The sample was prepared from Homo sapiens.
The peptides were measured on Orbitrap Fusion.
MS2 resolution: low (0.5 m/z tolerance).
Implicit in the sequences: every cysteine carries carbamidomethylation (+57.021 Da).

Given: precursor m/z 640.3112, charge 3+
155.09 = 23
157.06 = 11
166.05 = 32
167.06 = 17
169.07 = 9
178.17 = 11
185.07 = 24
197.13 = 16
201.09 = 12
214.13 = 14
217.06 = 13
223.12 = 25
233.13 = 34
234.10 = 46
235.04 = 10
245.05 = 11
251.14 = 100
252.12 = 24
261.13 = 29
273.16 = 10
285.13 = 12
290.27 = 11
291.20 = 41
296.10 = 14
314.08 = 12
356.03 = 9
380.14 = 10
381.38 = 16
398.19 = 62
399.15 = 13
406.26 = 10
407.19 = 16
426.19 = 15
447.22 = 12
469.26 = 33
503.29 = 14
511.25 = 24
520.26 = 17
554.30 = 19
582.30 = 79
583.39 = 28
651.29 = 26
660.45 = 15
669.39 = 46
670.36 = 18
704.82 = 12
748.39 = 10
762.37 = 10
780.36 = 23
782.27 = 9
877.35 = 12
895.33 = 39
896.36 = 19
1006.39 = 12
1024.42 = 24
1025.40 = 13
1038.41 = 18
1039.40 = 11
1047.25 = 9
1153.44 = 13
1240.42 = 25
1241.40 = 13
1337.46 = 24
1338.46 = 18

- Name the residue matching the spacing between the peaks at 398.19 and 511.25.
  The spacing of 113.06 matches leucine or isoleucine (L/I), whose residue mass is 113.08.

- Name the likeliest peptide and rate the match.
  LHFLAPSEEDEMNDK[Label:13C(6)15N(2)]K[Label:13C(6)15N(2)]
P(correct): 99%

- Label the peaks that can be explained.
  251.14  b2
582.30  b5
398.19  b3
669.39  y11++
291.20  y2
895.33  y7
233.13  b2-H2O
583.39  b5 iso1
651.29  y5
223.12  a2
1240.42  y10
1337.46  y11
1024.42  y8 or b9
511.25  b4
155.09  y1
780.36  y6
896.36  y7 iso1
554.30  a5
1338.46  y11 iso1
520.26  y4
660.45  y11-H2O++
1153.44  y9
1241.40  y10 iso1
399.15  b3 iso1
1006.39  y8-H2O or b9-H2O
704.82  y12++
406.26  y3
380.14  b3-H2O
762.37  y6-H2O
748.39  b7-H2O or b13-H2O++
273.16  y2-H2O

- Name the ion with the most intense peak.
  For m/z 251.14, the assignment is b2: the first 2 residues (LH), charge 1+.